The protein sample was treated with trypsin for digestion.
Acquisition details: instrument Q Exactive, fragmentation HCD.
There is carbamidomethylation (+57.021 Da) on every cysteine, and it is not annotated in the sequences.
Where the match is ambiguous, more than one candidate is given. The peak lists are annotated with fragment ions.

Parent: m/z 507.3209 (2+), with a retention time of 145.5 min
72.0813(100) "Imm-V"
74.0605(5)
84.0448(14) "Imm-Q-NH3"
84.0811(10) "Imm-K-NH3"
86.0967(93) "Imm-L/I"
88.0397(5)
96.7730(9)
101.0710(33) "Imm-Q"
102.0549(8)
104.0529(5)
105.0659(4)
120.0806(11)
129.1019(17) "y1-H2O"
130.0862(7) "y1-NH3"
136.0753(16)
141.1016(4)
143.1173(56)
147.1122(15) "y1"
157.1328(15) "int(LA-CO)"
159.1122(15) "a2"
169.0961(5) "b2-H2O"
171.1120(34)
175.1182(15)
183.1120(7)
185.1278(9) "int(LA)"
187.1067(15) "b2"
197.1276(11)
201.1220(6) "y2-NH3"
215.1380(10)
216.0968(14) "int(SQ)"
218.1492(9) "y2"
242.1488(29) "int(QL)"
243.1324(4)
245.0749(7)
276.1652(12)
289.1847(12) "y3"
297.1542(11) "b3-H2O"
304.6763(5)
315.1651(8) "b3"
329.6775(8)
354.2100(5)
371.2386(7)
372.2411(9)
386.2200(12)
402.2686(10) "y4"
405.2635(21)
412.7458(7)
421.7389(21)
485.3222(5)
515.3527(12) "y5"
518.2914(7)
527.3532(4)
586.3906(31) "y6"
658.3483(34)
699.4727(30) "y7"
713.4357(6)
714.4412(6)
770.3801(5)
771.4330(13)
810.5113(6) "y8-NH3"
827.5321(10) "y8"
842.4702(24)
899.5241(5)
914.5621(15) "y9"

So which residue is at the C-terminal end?
It is lysine (K).

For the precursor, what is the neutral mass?
Mass (neutral) 1012.627 Da, computed as (m/z − 1.00728) × 2.

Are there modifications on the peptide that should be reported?
No, none.

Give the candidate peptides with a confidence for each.
VSQLALLAAK, probability 99%

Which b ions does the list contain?
b2 and b3.